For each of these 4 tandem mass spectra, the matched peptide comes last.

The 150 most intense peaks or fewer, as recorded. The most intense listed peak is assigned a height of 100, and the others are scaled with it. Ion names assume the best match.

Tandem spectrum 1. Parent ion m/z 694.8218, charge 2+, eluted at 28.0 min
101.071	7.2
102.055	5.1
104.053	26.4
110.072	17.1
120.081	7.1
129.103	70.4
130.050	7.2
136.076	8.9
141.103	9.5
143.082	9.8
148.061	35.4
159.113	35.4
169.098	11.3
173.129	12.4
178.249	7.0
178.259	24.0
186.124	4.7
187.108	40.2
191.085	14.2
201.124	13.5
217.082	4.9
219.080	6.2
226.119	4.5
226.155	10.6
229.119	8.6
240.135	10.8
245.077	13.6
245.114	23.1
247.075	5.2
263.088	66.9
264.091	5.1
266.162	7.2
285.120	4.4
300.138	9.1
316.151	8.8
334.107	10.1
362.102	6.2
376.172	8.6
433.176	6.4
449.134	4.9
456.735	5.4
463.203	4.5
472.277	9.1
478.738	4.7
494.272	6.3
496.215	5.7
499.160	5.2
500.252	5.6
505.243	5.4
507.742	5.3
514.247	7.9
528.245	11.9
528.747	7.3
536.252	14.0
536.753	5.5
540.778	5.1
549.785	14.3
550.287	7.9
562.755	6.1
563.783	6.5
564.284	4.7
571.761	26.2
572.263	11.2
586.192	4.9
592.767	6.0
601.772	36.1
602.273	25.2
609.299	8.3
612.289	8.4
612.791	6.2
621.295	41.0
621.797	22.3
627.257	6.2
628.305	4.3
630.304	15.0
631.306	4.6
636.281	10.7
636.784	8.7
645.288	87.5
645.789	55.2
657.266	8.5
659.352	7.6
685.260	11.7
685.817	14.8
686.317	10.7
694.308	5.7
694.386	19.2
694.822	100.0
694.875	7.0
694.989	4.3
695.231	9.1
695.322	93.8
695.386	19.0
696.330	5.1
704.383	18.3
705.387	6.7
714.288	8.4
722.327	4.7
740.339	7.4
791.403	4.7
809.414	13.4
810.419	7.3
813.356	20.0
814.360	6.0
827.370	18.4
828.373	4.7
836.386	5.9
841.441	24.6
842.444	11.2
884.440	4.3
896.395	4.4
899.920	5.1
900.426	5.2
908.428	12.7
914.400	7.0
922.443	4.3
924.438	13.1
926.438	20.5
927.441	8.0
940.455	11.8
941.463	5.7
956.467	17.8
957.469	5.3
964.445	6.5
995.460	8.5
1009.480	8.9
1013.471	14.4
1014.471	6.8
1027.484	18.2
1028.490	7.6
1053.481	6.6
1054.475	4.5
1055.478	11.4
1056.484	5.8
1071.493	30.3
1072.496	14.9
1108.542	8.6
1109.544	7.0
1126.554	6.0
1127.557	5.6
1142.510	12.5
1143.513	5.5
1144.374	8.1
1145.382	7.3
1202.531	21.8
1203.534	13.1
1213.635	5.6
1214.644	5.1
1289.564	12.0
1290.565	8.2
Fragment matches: 148.061: y1 +E, 263.088: y2 +D, 376.172: y3 +L, 463.203: y4 +S, 704.383: y6 +KL, 841.441: y7 +H, 956.467: y8 +D, 478.738: y8²⁺, 1071.493: y9 +D, 536.252: y9²⁺, 1202.531: y10 +M, 601.772: y10²⁺, 1289.564: y11 +S, 645.288: y11²⁺, 187.108: b2 +VS, 433.176: b4 +MD, 685.260: b6 +DH, 813.356: b7 +K, 926.438: b8 +L, 1013.471: b9 +S, 1126.554: b10 +L, 563.783: b10²⁺, 621.295: b11²⁺ +D, 130.050: y1-H2O, 245.077: y2-H2O, 1053.481: y9-H2O, 592.767: y10-H2O²⁺, 636.281: y11-H2O²⁺, 169.098: b2-H2O, 300.138: b3-H2O, 908.428: b8-H2O, 995.460: b9-H2O, 1108.542: b10-H2O, 612.289: b11-H2O²⁺, 159.113: a2, 657.266: a6, 685.817: precursor-H2O²⁺, 694.822: precursor²⁺, 173.129: int. LS-CO, 191.085: int. SM-CO, 201.124: int. LS, 219.080: int. SM, 229.119: int. LD, 247.075: int. MD, 266.162: int. HK, 316.151: int. SLD, 334.107: int. SMD, 362.102: int. MDD, 449.134: int. SMDD, 494.272: int. DHKL, 496.215: int. DDHK, 499.160: int. MDDH, 102.055: imm. E, 104.053: imm. M, 110.072: imm. H, 264.091: y2 M+1, 536.753: y9²⁺ M+1, 564.284: b10²⁺ M+1, 602.273: y10²⁺ M+1, 612.791: b11-H2O²⁺ M+1, 621.797: b11²⁺ M+1, 636.784: y11-H2O²⁺ M+1, 645.789: y11²⁺ M+1, 686.317: precursor-H2O²⁺ M+1, 705.387: y6 M+1, 814.360: b7 M+1, 842.444: y7 M+1, 927.441: b8 M+1, 957.469: y8 M+1, 1014.471: b9 M+1, 1054.475: y9-H2O M+1, 1072.496: y9 M+1, 1109.544: b10-H2O M+1, 1127.557: b10 M+1, 1203.534: y10 M+1, 1290.565: y11 M+1
Top hit: VSMDDHKLSLDE
Reliability: confident, 99%
Modified residues: none; Share of listed intensity explained: 61%; From protein: Sodium/potassium-transporting ATPase subunit alpha-1 (ATP1A1, P05023)

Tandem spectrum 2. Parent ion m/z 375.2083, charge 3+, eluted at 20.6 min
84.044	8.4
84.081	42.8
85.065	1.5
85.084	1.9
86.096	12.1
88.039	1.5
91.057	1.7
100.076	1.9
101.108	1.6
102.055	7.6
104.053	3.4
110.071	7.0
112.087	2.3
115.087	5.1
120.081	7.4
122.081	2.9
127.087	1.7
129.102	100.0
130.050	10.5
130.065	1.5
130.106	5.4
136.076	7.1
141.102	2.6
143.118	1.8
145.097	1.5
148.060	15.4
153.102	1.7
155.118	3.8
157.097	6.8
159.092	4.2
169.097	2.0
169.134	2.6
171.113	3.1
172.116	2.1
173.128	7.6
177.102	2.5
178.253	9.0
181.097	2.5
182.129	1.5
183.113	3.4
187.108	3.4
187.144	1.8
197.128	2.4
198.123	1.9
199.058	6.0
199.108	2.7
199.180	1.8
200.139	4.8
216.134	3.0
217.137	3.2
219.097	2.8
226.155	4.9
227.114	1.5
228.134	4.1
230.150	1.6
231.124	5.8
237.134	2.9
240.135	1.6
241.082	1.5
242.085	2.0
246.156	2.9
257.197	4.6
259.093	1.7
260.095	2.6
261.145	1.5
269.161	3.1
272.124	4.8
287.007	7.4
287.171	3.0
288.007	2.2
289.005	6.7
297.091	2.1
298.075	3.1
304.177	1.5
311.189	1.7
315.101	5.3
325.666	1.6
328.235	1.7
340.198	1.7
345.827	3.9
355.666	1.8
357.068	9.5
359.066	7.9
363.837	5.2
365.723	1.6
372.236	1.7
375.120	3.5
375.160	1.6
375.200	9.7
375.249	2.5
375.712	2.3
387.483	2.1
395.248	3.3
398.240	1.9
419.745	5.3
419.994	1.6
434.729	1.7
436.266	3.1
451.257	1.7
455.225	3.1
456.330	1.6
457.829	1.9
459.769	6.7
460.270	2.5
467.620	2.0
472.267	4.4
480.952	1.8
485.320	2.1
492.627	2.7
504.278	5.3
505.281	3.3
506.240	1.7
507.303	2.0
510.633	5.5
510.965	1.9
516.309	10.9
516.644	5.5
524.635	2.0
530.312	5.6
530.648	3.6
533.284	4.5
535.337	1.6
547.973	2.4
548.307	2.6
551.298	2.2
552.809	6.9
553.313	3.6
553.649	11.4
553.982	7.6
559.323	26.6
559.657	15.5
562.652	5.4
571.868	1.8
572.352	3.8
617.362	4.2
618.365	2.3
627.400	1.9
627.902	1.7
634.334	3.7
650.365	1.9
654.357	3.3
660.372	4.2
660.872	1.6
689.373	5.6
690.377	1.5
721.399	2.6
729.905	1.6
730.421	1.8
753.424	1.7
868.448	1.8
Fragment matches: 148.060: y1 +E, 219.097: y2 +A, 455.225: y4 +HV, 654.357: y6 +AK, 753.424: y7 +V, 868.448: y8 +D, 434.729: y8²⁺, 157.097: b2 +VG, 130.050: y1-H2O, 129.102: a2, 272.124: int. GVD, 436.266: int. VAKH, 84.044: imm. E-H2O, 84.081: imm. K-NH3, 88.039: imm. D, 101.108: imm. K, 102.055: imm. E, 110.071: imm. H, 85.084: imm. K-NH3 M+1, 130.106: a2 M+1
Top hit: VGVDVAKHVAE
Reliability: fairly confident, 90%
Modified residues: none; Share of listed intensity explained: 32%; From protein: Trifunctional enzyme subunit alpha, mitochondrial (HADHA, P40939)

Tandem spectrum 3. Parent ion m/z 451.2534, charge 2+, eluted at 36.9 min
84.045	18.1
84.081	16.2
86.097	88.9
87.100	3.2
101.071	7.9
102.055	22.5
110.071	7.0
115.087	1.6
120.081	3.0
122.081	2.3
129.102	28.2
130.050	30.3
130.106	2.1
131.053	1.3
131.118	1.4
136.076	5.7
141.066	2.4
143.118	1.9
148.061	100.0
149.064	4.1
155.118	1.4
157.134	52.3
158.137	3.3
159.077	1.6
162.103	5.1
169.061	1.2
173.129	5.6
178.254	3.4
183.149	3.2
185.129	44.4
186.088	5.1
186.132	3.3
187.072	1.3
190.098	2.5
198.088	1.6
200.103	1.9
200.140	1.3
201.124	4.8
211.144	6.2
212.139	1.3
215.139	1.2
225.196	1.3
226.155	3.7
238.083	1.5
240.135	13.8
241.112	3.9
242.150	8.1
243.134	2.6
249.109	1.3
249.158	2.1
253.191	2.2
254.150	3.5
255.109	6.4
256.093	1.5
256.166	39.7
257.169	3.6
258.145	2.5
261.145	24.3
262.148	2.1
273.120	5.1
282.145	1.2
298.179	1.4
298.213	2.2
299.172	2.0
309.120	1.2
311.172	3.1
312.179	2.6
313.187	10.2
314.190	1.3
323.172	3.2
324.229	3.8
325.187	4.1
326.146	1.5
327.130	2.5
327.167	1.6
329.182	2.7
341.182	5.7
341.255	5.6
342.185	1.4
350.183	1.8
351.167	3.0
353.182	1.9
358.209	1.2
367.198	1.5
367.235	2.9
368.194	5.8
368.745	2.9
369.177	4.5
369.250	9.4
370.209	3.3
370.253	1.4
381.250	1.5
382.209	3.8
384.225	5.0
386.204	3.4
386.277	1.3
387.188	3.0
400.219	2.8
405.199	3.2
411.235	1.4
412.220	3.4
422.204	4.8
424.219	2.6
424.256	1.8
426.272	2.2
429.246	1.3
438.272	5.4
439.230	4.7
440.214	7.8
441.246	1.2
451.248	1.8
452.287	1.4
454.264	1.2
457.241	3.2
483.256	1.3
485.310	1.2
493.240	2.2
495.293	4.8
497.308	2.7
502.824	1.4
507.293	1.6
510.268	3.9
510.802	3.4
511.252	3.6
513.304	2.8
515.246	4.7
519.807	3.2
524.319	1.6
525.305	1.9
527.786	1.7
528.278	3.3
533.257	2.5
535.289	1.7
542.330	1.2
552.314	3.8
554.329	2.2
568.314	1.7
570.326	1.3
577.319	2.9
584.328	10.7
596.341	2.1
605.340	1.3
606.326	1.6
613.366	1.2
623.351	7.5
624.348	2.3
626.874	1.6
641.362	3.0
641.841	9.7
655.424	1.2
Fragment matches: 148.061: y1 +E, 261.145: y2 +L, 405.199: y4 +GS, 533.257: y5 +Q, 185.129: b2 +AL, 256.166: b3 +A, 369.250: b4 +L, 497.308: b5 +Q, 554.329: b6 +G, 641.362: b7 +S, 130.050: y1-H2O, 243.134: y2-H2O, 387.188: y4-H2O, 515.246: y5-H2O, 623.351: b7-H2O, 157.134: a2, 341.255: a4, 613.366: a7, 173.129: int. SL-CO, 186.088: int. QG, 201.124: int. SL, 240.135: int. GSL-H2O, 242.150: int. LQ, 255.109: int. QGS-H2O, 258.145: int. GSL, 273.120: int. QGS, 298.213: int. LAL, 299.172: int. LQG, 313.187: int. ALQ, 370.209: int. ALQG, 386.204: int. LQGS, 426.272: int. LALQ, 84.045: imm. E-H2O, 86.097: imm. L/I, 101.071: imm. Q, 102.055: imm. E, 87.100: imm. L/I M+1, 131.053: y1-H2O M+1, 149.064: y1 M+1, 158.137: a2 M+1, 186.132: b2 M+1, 257.169: b3 M+1, 262.148: y2 M+1, 314.190: int. ALQ M+1, 370.253: b4 M+1
Top hit: ALALQGSLE
Reliability: fairly confident, 95%
Modified residues: none; Share of listed intensity explained: 64%; From protein: U3 small nucleolar ribonucleoprotein protein IMP4 (IMP4, Q96G21)

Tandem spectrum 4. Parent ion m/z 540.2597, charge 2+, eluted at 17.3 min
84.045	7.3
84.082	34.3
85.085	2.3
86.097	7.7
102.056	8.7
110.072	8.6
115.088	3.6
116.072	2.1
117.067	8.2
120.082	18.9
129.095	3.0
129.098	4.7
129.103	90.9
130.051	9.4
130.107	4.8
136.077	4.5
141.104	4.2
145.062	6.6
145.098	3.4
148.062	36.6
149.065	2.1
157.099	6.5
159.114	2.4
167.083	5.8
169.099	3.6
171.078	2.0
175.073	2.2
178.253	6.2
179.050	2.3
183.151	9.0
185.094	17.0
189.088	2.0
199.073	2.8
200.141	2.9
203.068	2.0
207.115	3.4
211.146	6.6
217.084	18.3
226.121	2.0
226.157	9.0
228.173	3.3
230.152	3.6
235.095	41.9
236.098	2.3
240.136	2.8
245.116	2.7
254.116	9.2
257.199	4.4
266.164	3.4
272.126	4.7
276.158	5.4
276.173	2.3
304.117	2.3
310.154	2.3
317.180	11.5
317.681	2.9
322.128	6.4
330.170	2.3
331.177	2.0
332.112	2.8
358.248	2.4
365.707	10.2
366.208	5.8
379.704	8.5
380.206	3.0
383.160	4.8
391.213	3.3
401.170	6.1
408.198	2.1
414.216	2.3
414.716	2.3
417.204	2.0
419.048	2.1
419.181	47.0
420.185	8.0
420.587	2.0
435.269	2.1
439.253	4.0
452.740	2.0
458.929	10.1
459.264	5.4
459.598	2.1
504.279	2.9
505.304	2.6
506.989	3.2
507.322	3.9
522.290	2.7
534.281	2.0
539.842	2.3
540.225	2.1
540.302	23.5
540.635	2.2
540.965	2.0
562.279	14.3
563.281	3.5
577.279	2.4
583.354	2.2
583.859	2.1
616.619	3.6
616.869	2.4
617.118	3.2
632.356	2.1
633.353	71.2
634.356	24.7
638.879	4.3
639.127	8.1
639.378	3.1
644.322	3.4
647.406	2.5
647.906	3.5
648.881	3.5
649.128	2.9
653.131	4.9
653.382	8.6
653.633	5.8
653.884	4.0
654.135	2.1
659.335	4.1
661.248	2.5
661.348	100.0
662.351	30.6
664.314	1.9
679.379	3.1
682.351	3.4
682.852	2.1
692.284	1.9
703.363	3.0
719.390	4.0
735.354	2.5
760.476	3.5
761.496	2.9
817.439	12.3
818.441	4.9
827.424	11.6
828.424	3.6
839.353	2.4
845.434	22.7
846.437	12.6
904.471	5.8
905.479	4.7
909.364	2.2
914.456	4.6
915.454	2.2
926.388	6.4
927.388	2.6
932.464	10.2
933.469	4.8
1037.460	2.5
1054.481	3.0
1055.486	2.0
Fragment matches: 148.062: y1 +E, 235.095: y2 +S, 322.128: y3 +S, 419.181: y4 +P, 391.213: b3 +FSR, 562.279: b5 +GN, 661.348: b6 +V, 379.704: b7²⁺ +P, 845.434: b8 +S, 932.464: b9 +S, 130.051: y1-H2O, 217.084: y2-H2O, 304.117: y3-H2O, 401.170: y4-H2O, 644.322: b6-NH3, 827.424: b8-H2O, 414.216: b8-H2O²⁺, 914.456: b9-H2O, 207.115: a2, 534.281: a5, 633.353: a6, 817.439: a8, 904.471: a9, 254.116: int. PSS-H2O, 272.126: int. PSS, 84.045: imm. E-H2O, 102.056: imm. E, 120.082: imm. F, 149.065: y1 M+1, 236.098: y2 M+1, 380.206: b7²⁺ M+1, 414.716: b8-H2O²⁺ M+1, 420.185: y4 M+1, 563.281: b5 M+1, 634.356: a6 M+1, 662.351: b6 M+1, 818.441: a8 M+1, 828.424: b8-H2O M+1, 846.437: b8 M+1, 905.479: a9 M+1, 915.454: b9-H2O M+1, 933.469: b9 M+1
Top hit: FSRGNVPSSE
Reliability: fairly confident, 95%
Modified residues: none; Share of listed intensity explained: 52%; From protein: Histone deacetylase complex subunit SAP18 (SAP18, O00422)

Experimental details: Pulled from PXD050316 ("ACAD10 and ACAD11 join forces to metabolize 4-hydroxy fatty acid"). The origin of the sample is Homo sapiens. HA/SBP-tagged ACAD10 affinity-purified from HepG2 lysate with anti-HA or streptavidin beads; S-Trap digestion with trypsin/LysC; nano-LC reversed-phase C18 gradient; Orbitrap Fusion Lumos DDA with HCD, Orbitrap MS1/MS2; Proteome Discoverer Sequest search. Conditions of this sample: material: cell lysate affinity pull-down; extract: anti-HA pull-down. The measurements used Orbitrap Fusion Lumos as the mass spectrometer and HCD for fragmentation.